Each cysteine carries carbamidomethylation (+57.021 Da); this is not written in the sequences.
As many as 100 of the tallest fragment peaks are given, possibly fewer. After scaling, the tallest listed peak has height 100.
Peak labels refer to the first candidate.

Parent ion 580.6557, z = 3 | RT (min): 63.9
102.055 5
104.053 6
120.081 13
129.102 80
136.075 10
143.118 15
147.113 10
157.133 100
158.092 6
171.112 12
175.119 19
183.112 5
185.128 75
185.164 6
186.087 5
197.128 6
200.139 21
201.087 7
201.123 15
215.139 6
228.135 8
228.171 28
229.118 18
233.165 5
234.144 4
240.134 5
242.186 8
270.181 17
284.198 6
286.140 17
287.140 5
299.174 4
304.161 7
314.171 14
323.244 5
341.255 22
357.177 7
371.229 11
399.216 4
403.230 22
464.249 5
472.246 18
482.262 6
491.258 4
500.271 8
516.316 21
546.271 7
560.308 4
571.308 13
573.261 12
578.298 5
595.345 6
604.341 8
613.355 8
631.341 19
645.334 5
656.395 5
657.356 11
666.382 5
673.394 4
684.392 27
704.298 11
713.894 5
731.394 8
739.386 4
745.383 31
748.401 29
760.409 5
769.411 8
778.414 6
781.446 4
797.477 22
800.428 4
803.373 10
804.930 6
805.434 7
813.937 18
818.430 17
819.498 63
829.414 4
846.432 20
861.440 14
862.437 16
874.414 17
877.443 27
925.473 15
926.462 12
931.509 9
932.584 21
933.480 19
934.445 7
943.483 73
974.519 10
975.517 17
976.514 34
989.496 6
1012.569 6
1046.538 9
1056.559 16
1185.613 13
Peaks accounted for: 175.119 (y1); 304.161 (y2); 403.230 (y3); 516.316 (y4); 631.341 (y5); 745.383 (y6); 846.432 (y7); 943.483 (y8); 472.246 (y8(2+)); 1056.559 (y9); 1185.613 (y10); 657.356 (y11(2+)); 713.894 (y12(2+)); 778.414 (y13(2+)); 813.937 (y14(2+)); 185.128 (b2); 314.171 (b3); 684.392 (b6); 797.477 (b7); 158.092 (y1-NH3); 925.473 (y8-H2O); 926.462 (y8-NH3); 769.411 (y13-H2O(2+)); 804.930 (y14-H2O(2+)); 666.382 (b6-H2O); 157.133 (a2); 656.395 (a6); 201.087 (int AE); 201.123 (int DL-CO); 229.118 (int DL); 242.186 (int IK); 371.229 (int EIK); 500.271 (int EIKE); 102.055 (imm. E); 805.434 (y14-H2O(2+) iso1)
Best match: IAEIKEIPTNDLVER
Estimated probability: 0.99
Other contenders: none in contention
Mods: none | Elemental formula: C76H130N20O26 | Monoisotopic mass: 1738.9465 Da | Share of listed intensity explained: 46% | Source protein: Large ribosomal subunit protein uL29 (rpmC, A0A6N2RG43) | Protein positions: 5-19 | Stretches of unproven order: none
Probably mixed in: DGIAVMPDADR/2 at m/z 580.27, with 286.140 (b3); 357.177 (b4); 573.261 (y5); 704.298 (y6); 803.373 (y7); 874.414 (y8)

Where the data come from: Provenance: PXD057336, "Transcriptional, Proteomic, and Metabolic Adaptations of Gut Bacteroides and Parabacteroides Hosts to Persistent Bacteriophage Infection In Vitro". Enzymatic digestion was performed using trypsin. Fragmentation: HCD; instrument: Orbitrap Exploris 480.